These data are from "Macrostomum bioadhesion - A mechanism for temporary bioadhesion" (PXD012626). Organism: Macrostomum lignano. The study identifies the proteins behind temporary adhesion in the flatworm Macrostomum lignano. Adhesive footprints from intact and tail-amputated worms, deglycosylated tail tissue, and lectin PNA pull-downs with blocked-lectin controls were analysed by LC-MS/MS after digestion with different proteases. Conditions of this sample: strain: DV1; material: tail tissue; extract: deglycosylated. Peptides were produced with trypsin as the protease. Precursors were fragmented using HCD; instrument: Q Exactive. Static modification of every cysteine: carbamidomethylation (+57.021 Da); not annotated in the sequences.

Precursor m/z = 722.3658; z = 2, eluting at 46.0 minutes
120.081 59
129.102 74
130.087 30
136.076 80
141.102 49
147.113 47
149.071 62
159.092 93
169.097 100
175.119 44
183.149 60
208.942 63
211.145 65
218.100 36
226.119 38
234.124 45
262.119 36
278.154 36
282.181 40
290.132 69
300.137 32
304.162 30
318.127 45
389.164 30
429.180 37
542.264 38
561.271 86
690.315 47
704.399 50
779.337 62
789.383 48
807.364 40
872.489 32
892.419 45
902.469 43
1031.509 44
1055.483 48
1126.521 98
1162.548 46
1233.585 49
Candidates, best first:
  LPAMELVEGPEMK (confidence 99%)
Calculated monoisotopic mass: 1442.7149 Da
Precursor mass error: +1.5 ppm
Neutral mass: 1442.717 Da
Peaks accounted for: 147.113 -> y1, 278.154 -> y2, 561.271 -> y5, 690.315 -> y6, 789.383 -> y7, 902.469 -> y8, 1031.509 -> y9, 1162.548 -> y10, 1233.585 -> y11, 211.145 -> b2, 282.181 -> b3, 542.264 -> b5, 129.102 -> y1-H2O, 130.087 -> y1-NH3, 183.149 -> a2, 300.137 -> int(PAM), 429.180 -> int(PAME)